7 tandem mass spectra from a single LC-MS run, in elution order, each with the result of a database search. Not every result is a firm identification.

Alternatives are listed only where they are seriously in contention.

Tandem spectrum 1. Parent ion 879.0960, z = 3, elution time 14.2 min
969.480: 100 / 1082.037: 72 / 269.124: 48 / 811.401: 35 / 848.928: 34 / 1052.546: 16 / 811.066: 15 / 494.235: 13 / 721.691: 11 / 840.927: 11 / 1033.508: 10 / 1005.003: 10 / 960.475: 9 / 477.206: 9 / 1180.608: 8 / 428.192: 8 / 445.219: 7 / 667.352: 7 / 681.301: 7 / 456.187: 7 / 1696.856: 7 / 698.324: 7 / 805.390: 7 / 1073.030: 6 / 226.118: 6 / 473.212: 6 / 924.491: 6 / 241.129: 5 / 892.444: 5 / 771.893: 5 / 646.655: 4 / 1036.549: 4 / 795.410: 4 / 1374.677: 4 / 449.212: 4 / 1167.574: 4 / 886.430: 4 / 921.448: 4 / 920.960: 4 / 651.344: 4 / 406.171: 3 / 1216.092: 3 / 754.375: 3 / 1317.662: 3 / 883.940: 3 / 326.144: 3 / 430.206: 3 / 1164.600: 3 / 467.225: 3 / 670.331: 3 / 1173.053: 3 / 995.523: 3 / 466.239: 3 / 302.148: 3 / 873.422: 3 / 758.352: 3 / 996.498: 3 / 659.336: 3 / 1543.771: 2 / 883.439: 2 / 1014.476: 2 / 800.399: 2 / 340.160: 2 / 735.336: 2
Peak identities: y7 at 667.352 | y8 +S at 754.375 | y9 +G at 811.401 | y10 +I at 924.491 | y11 +A at 995.523 | y12 +G at 1052.546 | y13 +Q at 1180.608 | y14 +H at 1317.662 | y14^2+ at 659.336 | y15 +G at 1374.677 | y17^2+ +PA at 771.893 | y18^2+ +G at 800.399 | y19 +P at 1696.856 | y19^2+ at 848.928 | y20^2+ +S at 892.444 | y21^2+ +G at 920.960 | y22^2+ +P at 969.480 | y23^2+ +A at 1005.003 | y24^2+ +G at 1033.508 | y25^2+ +P at 1082.037 | y27^2+ +GN at 1167.574 | y28^2+ +P at 1216.092 | y28^3+ at 811.066 | b3 +GFP at 302.148 | b5 +GN at 473.212 | b8 +PGA at 698.324 | y20-H2O^2+ at 883.439 | y20-NH3^2+ at 883.940 | y22-H2O^2+ at 960.475 | y23-NH3^2+ at 996.498 | y25-H2O^2+ at 1073.030 | b5-NH3 at 456.187 | b8-NH3 at 681.301 | a5 at 445.219 | a8 at 670.331 | prec-NH3^3+ at 873.422 | internal PGA at 226.118 | internal PGN at 269.124 | internal GNPG at 326.144 | internal NPGA at 340.160 | internal PGAPGS at 467.225 | internal PGNPGA at 494.235
Ranked matches:
#1 GFPGNPGAPGSPGPAGHQGAIGSP(ox)GPAGPR (possible, 60%)

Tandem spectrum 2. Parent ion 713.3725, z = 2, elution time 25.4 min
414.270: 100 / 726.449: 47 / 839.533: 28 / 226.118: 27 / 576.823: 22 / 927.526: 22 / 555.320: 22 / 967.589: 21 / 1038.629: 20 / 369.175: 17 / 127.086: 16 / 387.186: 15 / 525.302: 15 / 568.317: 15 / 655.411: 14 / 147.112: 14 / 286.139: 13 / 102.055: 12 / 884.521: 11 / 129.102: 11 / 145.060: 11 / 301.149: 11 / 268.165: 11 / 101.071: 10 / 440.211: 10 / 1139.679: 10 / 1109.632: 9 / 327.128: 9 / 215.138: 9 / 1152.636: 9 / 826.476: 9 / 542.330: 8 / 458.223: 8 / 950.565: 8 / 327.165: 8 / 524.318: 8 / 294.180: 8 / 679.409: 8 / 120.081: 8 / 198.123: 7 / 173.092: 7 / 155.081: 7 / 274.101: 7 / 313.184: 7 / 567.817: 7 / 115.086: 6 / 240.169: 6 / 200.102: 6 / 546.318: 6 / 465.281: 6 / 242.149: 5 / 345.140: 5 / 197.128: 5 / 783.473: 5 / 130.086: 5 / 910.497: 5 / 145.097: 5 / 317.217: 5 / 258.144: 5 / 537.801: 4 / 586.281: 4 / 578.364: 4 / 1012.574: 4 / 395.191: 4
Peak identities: y1 +K at 147.112 | y2 +F at 294.180 | y3 +K(carb) at 465.281 | y4 +L at 578.364 | y5 +T at 679.409 | y6 +F at 826.476 | y7 +T at 927.526 | y9 +PQ at 1152.636 | y9^2+ at 576.823 | b2 +SG at 145.060 | b3 +E at 274.101 | y1-H2O at 129.102 | y1-NH3 at 130.086 | y7-NH3 at 910.497 | y9-H2O^2+ at 567.817 | internal PQT at 327.165 | imm(Q) at 101.071 | imm(E) at 102.055 | imm(F) at 120.081
Ranked matches:
#1 SGEPQTFTLK(carb)FK (probable, 90%)
Bond coverage: 9 of 11

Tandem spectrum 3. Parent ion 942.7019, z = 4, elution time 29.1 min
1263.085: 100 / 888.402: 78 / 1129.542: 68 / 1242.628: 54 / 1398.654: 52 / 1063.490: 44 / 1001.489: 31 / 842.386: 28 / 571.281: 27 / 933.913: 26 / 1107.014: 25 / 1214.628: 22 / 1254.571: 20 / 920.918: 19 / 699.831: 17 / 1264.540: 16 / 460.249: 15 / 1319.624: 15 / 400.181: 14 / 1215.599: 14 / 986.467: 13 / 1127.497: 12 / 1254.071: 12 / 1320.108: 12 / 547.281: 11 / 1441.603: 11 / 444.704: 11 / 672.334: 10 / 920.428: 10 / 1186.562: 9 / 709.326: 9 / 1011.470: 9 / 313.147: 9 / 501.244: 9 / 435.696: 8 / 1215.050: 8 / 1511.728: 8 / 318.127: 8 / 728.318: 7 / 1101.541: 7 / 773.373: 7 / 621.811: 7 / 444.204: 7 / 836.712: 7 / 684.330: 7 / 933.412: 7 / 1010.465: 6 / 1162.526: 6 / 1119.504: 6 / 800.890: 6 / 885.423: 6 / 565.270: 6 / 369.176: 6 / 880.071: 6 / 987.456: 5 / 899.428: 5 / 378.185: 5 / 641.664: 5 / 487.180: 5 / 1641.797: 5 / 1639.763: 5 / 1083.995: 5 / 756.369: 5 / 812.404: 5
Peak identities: y4 at 460.249 | y5 +S at 547.281 | y6 +H at 684.330 | y7 +Q at 812.404 | y8 +S at 899.428 | y9 +S at 986.467 | y11 +SL at 1186.562 | y13 +PD at 1398.654 | y13^2+ at 699.831 | y14 +L at 1511.728 | y14^2+ at 756.369 | y19^2+ at 1063.490 | y19^3+ at 709.326 | y20^2+ +S at 1107.014 | y23^2+ +PSQ at 1263.085 | y23^3+ at 842.386 | y24^2+ +L at 1319.624 | y24^3+ at 880.071 | b5 at 571.281 | b6 +T at 672.334 | b7 +T at 773.373 | b8 +D at 888.402 | b8^2+ at 444.704 | b9 +I at 1001.489 | b9^2+ at 501.244 | b10 +Q at 1129.542 | b10^2+ at 565.270 | b11 +L at 1242.628 | b11^2+ at 621.811 | b15 at 1641.797 | y21-NH3^2+ at 1162.526 | y23-H2O^2+ at 1254.071 | y23-NH3^2+ at 1254.571 | y30-NH3^2+ at 1639.763 | b7-H2O^2+ at 378.185 | b8-H2O^2+ at 435.696 | b20-H2O^2+ at 1119.504 | a10 at 1101.541 | a11 at 1214.628 | internal PSQ at 313.147 | internal TTD at 318.127 | internal PSQS at 400.181 | internal PMEE at 487.180
Ranked matches:
#1 REDAVTTDIQLPSQSPMEEQLPDSLSSQHSPSTR via the M+1 peak (confident, 99%)
Bond coverage: 18 of 33

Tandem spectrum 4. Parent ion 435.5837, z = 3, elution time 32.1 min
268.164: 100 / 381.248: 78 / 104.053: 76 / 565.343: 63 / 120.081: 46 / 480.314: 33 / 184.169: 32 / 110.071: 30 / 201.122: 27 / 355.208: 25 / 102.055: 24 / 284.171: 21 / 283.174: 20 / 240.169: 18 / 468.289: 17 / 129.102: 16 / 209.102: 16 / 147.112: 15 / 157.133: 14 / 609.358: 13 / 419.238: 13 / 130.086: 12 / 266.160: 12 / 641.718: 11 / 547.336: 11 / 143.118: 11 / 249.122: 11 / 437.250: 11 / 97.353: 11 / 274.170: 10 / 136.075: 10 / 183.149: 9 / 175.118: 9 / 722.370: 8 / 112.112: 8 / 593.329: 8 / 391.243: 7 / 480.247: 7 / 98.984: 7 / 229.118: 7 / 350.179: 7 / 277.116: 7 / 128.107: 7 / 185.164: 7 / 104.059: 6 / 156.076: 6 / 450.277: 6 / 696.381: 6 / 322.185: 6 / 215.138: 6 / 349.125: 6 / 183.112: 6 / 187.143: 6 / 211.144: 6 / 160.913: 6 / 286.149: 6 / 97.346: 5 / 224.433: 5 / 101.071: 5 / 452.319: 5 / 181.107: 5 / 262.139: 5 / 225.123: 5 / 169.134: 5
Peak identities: y1 +K at 147.112 | y2 +H at 284.171 | y3 +A at 355.208 | y4 +L at 468.289 | y5 +P at 565.343 | y5^2+ at 283.174 | y6 +M at 696.381 | b2 +(+26)-LQ at 268.164 | b3 +I at 381.248 | b4 +V at 480.314 | b5 +E at 609.358 | y1-H2O at 129.102 | y1-NH3 at 130.086 | y2-H2O at 266.160 | y4-H2O at 450.277 | a1 at 112.112 | a2 at 240.169 | a4 at 452.319 | internal AH-CO at 181.107 | internal PL-CO at 183.149 | internal VE-CO at 201.122 | internal AH at 209.102 | internal PL at 211.144 | internal VE at 229.118 | internal LAH at 322.185 | internal PLAH at 419.238 | imm(Q) at 101.071 | imm(E) at 102.055 | imm(M) at 104.053 | imm(H) at 110.071
Ranked matches:
#1 (+26)-LQIVEMPLAHK (probable, 90%)
Bond coverage: 9 of 10

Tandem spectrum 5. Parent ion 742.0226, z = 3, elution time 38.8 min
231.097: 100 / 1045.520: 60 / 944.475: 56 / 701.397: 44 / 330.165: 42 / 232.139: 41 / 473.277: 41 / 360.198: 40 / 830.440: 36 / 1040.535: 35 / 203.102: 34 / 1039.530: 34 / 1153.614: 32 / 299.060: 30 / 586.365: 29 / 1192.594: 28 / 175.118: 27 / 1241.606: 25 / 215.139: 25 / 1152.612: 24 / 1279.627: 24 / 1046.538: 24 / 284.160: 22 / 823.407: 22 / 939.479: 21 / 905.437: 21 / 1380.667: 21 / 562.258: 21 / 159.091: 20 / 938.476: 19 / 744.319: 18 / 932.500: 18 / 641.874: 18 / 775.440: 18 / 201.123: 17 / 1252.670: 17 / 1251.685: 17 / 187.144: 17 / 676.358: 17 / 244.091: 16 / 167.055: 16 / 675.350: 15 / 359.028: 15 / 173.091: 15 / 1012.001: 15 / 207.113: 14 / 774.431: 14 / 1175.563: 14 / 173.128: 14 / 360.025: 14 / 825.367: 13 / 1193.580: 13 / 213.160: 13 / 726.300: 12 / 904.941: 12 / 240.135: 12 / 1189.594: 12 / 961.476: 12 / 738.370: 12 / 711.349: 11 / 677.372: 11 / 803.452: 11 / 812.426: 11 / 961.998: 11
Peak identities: y1 +R at 175.118 | y2 +G at 232.139 | y3 +Q at 360.198 | y4 +L at 473.277 | y5 +L at 586.365 | y6 +D at 701.397 | y7 +E at 830.440 | y8 +N at 944.475 | y9 +T at 1045.520 | y10 +F at 1192.594 | y11 +S at 1279.627 | y12 +T at 1380.667 | b8 at 744.319 | y7-H2O at 812.426 | y10-NH3 at 1175.563 | b8-H2O at 726.300 | b9-H2O at 825.367
Ranked matches:
#1 GAQDEATAVTSFTNEDLLQGR via the M+1 peak (confident, 99%)
Bond coverage: 13 of 20

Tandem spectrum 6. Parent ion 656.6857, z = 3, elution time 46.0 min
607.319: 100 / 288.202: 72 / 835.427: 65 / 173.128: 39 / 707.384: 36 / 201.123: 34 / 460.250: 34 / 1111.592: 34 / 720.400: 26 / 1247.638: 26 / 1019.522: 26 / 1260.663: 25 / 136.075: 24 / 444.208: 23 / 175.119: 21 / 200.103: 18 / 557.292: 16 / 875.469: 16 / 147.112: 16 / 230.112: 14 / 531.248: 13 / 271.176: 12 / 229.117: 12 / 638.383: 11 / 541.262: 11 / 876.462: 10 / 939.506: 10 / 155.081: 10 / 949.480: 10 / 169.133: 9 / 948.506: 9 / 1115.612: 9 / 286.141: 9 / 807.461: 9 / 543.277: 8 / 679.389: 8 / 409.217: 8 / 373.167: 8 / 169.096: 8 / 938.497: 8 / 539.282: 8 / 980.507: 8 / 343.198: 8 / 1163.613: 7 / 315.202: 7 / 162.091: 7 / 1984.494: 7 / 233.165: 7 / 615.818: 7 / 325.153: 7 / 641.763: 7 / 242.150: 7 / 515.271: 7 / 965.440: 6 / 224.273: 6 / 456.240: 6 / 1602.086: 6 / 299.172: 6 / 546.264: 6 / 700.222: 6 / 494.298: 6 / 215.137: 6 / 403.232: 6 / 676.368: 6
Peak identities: y1 +R at 175.119 | y2 +L at 288.202 | y3 +D at 403.232 | y4 +G at 460.250 | y5 +F at 607.319 | y6 +I at 720.400 | y7 +D at 835.427 | y8 +L at 948.506 | y11 +ASG at 1163.613 | y12 +P at 1260.663 | b3 +AGA at 200.103 | b4 +V at 299.172 | b8 at 707.384 | b10 +PA at 875.469 | b12 +SG at 1019.522 | b14 +LD at 1247.638 | y2-NH3 at 271.176 | y7-H2O^2+ at 409.217 | y19-H2O^2+ at 939.506 | a8 at 679.389 | internal PA at 169.096 | internal LD-CO at 201.123 | internal LD at 229.117 | internal GLD at 286.141 | internal PASGLD at 541.262
Ranked matches:
#1 AGAVGTHLPASGLDIFGDLR via the M+1 peak (confident, 99%)
Bond coverage: 13 of 19

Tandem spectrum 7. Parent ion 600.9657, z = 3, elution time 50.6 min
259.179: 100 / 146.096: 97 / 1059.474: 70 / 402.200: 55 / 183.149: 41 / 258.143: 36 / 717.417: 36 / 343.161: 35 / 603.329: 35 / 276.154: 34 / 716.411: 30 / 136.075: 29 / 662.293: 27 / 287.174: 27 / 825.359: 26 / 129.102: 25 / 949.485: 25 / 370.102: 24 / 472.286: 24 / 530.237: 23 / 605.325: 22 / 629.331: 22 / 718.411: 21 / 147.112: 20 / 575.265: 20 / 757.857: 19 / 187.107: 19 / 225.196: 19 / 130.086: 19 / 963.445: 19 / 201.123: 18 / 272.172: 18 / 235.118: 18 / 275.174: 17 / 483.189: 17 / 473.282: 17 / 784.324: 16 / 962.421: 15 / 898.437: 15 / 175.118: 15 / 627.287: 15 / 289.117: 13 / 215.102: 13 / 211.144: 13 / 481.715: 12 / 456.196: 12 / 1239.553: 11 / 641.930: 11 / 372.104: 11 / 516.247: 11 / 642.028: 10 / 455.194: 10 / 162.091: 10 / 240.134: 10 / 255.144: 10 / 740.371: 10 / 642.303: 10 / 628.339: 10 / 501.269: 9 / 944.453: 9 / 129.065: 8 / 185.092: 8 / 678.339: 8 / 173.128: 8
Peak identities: y1 +K at 147.112 | y2 +E at 276.154 | y5 +PSD at 575.265 | y6 +S at 662.293 | y7 +Y at 825.359 | y8 +H at 962.421 | y8^2+ at 481.715 | y9 +P at 1059.474 | y9^2+ at 530.237 | y13^2+ at 757.857 | b2 +(+26)-IF at 287.174 | b3 +D at 402.200 | b4 +V at 501.269 | b5 +Q at 629.331 | y1-H2O at 129.102 | y1-NH3 at 130.086 | y2-H2O at 258.143 | y11-NH3^2+ at 642.303 | a2 at 259.179 | internal LP-CO at 183.149 | internal SP at 185.092 | internal DV-CO at 187.107 | internal LP at 211.144 | internal DV at 215.102 | internal PH at 235.118 | internal DVQ at 343.161 | imm(Y) at 136.075
Ranked matches:
#1 (+26)-IFDVQLPHYSPSDEK (probable, 85%)
Bond coverage: 11 of 14

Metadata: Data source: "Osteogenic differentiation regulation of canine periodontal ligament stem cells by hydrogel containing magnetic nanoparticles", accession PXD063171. The sample was sourced from Canis lupus lupus. The study tests whether an injectable silk fibroin hydrogel containing magnetic nanohydroxyapatite and/or osteogenic growth peptide promotes osteogenic differentiation of canine periodontal ligament stem cells. Proteomics of cells cultured with the different hydrogel formulations was used to identify the signalling pathways involved. Experimental condition: material: periodontal ligament stem cells. Protease used: trypsin. Acquired on Q Exactive.